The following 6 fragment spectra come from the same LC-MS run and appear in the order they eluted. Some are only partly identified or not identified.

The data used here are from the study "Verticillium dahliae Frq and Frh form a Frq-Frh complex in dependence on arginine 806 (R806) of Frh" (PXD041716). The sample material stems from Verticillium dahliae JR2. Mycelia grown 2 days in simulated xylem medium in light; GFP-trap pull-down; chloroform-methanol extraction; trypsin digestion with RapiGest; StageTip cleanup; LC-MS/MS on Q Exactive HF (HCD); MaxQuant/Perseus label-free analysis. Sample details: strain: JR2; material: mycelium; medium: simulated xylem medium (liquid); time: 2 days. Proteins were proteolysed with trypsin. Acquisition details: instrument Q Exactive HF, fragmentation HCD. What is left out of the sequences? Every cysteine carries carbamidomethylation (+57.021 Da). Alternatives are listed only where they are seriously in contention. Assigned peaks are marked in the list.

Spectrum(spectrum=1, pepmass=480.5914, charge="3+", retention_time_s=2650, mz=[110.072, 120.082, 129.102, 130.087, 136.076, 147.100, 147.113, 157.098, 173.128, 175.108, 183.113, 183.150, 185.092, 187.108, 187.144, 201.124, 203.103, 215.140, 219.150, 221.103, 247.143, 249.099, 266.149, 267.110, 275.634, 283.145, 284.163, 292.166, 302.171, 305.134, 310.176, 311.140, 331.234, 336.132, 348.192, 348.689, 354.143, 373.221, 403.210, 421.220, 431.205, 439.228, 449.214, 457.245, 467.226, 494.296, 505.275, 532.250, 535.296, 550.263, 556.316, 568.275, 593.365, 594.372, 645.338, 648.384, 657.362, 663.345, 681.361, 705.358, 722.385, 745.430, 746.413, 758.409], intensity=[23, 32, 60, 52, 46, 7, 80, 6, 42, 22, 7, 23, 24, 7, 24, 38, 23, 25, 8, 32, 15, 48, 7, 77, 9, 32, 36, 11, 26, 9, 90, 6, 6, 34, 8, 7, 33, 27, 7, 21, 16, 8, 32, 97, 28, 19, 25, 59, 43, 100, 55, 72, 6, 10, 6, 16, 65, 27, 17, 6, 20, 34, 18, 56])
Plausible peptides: no peptide assigned

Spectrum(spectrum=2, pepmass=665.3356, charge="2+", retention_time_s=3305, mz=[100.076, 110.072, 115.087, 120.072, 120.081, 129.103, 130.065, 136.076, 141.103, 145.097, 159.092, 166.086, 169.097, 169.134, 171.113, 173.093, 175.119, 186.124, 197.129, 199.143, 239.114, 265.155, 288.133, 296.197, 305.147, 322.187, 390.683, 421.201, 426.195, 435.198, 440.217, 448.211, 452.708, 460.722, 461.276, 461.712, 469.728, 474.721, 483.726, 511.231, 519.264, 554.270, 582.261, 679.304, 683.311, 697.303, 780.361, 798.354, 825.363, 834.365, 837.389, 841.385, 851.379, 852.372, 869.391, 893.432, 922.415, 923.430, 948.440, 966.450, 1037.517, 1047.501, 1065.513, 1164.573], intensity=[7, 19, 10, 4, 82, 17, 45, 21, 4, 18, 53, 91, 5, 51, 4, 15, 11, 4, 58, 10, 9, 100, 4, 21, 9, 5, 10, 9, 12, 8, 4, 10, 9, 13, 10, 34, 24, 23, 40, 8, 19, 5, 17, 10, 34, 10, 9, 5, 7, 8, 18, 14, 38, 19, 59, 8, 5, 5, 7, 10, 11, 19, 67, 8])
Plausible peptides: none found

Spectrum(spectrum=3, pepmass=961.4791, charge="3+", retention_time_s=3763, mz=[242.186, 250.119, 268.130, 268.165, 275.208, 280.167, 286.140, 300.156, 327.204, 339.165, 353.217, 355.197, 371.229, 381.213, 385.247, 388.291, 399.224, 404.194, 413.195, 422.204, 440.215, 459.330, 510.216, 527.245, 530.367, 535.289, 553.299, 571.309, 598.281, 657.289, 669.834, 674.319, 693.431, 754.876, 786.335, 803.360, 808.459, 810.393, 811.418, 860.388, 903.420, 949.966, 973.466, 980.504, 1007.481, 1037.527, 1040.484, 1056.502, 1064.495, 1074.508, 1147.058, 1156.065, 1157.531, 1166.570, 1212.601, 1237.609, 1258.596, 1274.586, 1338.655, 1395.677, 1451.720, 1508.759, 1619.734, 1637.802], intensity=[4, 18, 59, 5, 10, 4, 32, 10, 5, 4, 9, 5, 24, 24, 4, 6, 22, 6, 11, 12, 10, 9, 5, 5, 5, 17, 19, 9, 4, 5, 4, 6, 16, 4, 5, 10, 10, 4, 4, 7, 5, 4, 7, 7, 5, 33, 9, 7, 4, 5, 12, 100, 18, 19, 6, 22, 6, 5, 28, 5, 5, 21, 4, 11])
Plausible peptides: no confident match

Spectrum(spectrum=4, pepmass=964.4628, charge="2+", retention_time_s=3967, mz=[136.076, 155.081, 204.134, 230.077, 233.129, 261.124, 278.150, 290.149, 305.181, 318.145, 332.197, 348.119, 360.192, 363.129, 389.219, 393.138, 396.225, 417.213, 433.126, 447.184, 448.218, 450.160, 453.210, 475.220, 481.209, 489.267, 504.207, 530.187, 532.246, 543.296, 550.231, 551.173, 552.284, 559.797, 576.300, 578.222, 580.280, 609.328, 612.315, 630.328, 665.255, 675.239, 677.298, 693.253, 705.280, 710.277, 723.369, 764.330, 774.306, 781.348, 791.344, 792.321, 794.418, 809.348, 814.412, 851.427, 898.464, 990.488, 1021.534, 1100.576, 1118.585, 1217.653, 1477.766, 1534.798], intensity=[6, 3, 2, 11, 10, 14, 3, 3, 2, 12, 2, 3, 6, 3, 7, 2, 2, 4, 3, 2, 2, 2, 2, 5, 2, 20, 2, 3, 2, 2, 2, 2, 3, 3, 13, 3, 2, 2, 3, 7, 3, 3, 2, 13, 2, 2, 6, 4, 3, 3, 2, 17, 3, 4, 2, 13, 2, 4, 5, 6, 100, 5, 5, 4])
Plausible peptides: no reliable match

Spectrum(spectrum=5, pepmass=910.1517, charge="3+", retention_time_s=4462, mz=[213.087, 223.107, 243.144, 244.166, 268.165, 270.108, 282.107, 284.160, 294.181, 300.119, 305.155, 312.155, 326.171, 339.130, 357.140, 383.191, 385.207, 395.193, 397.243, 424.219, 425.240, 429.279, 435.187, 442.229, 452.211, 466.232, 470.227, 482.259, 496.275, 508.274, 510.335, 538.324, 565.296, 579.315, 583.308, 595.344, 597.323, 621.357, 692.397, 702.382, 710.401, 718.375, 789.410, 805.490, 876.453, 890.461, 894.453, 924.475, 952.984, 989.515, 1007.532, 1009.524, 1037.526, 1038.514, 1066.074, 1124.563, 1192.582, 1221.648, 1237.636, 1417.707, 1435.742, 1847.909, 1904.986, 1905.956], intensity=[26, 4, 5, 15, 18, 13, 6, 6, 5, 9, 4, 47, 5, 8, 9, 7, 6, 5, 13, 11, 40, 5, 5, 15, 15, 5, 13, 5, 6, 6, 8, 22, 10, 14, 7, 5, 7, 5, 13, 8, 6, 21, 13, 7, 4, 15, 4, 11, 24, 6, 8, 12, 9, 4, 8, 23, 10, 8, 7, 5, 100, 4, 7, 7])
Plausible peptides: unidentified

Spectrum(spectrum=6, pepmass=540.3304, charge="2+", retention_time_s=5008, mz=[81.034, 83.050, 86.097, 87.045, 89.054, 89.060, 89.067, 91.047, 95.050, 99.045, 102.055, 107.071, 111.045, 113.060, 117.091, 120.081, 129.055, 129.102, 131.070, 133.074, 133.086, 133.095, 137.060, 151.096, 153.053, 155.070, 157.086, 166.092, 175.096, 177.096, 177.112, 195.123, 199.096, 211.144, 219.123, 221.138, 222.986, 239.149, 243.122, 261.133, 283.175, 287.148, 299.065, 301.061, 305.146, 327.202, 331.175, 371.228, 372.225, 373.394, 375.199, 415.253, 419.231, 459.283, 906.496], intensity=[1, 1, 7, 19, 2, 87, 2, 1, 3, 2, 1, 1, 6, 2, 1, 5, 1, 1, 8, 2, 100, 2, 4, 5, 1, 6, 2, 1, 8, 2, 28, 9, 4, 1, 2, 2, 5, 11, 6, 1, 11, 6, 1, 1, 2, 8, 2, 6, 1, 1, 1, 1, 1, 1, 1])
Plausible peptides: no confident match